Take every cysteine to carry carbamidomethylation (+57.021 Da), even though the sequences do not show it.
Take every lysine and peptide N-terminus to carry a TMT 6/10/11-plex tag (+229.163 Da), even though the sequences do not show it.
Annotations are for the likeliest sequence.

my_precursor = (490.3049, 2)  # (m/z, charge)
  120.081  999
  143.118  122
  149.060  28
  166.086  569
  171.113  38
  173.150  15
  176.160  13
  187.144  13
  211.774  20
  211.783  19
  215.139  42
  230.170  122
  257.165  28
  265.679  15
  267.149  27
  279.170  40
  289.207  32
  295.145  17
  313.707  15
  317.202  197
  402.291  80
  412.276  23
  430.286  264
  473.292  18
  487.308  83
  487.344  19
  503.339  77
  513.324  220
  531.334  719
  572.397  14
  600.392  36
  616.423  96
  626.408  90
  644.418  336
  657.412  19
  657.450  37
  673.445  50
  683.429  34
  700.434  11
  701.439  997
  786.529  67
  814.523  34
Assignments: 166.086 is y1 +F, 279.170 is y2 +L, 317.202 is b1 +S, 430.286 is b2 +L, 531.334 is b3 +T, 644.418 is b4 +L, 701.439 is b5 +G, 814.523 is b6 +L, 412.276 is b2-H2O, 513.324 is b3-H2O, 626.408 is b4-H2O, 683.429 is b5-H2O, 289.207 is a1, 402.291 is a2, 503.339 is a3, 616.423 is a4, 673.445 is a5, 786.529 is a6, 143.118 is internal LG-CO, 171.113 is internal LG, 187.144 is internal LT-CO, 215.139 is internal LT, 120.081 is immonium F, 230.170 is intact tag
Proposed peptide: SLTLGLF
Estimated confidence: 0.99
Elemental formula: C44[13C]4H79N8[15N]O12
Theoretical neutral mass: 978.5953 Da
Share of listed intensity explained: 92%
Backbone bonds with an ion: 6 of 6
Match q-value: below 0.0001
Source protein: Cytochrome b6-f complex subunit 4 (petD, Q54710)
Position in protein: 154-160
Protein's organism: Synechococcus elongatus
Observed mass: 978.595 Da

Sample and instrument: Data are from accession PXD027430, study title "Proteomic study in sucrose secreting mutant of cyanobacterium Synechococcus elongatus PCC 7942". Sample from Synechococcus elongatus PCC 7942 = FACHB-805. The peptides come from proteins digested with trypsin. Source instrument: Q Exactive HF.